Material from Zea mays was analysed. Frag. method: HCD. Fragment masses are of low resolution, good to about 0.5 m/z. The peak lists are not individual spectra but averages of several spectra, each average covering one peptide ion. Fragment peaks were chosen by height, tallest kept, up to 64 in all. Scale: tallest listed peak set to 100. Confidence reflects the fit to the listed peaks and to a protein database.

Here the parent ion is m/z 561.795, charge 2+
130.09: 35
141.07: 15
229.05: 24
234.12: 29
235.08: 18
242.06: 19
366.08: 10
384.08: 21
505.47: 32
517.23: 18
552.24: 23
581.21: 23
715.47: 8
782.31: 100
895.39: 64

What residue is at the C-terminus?
K, that is, lysine.

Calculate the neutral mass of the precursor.
1121.575 Da, from (m/z − 1.00728) × 2.

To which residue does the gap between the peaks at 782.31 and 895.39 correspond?
Taking the difference yields 113.08, in agreement with leucine or isoleucine (L/I), residue mass 113.08.

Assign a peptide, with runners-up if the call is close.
{"LNISNTVM(+15.99)SK": 0.99}

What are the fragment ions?
y2 at 234.12, y5 at 581.21, y7 at 782.31, y8 at 895.39, y9^2 at 505.47, y1-NH3 at 130.09

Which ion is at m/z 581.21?
It is y5 at m/z 581.21: the last 5 residues (TVMSK), charge 1+.

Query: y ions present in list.
y2, y5, y7, y8 and y9.

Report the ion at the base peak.
At m/z 782.31 the ion is y7, which denotes the last 7 residues (SNTVMSK), charge 1+.